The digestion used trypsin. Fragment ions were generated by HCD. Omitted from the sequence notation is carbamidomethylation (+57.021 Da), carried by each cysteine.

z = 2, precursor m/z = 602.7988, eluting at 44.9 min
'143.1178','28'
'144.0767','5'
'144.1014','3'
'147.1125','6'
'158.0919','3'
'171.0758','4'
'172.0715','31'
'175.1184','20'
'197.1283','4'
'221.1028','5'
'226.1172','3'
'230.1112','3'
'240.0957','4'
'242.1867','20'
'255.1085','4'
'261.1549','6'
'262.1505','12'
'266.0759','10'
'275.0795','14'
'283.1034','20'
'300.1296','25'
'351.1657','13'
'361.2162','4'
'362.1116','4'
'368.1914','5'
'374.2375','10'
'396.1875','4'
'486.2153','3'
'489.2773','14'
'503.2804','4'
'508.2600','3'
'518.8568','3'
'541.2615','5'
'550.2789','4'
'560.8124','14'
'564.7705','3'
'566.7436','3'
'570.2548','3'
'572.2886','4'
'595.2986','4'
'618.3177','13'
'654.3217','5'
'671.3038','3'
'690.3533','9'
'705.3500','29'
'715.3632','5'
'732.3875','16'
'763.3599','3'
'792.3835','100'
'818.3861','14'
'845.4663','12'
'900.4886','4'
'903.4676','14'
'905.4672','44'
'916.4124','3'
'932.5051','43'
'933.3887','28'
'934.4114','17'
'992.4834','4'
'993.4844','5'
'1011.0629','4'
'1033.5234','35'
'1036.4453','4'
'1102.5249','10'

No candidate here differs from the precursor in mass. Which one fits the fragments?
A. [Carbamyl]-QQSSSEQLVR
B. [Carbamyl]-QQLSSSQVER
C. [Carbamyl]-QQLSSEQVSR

Choice C, [Carbamyl]-QQLSSEQVSR. For the b and y ions, the match counts are 5 for A, 8 for B and 11 for C.

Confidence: 99%
Fragment ions: {"y7+": 792.3835, "y8+": 905.4672, "y9+": 1033.5234, "b1+": 172.0715, "y6+": 705.3500, "b2+": 300.1296, "b2-NH3+": 283.1034, "y1+": 175.1184, "y4+": 489.2773, "y5+": 618.3177, "y2+": 262.1505, "a1+": 144.0767, "b3-NH3+": 396.1875, "y3+": 361.2162, "y9-H2O++": 508.2600, "y1-NH3+": 158.0919, "b5-NH3+": 570.2548}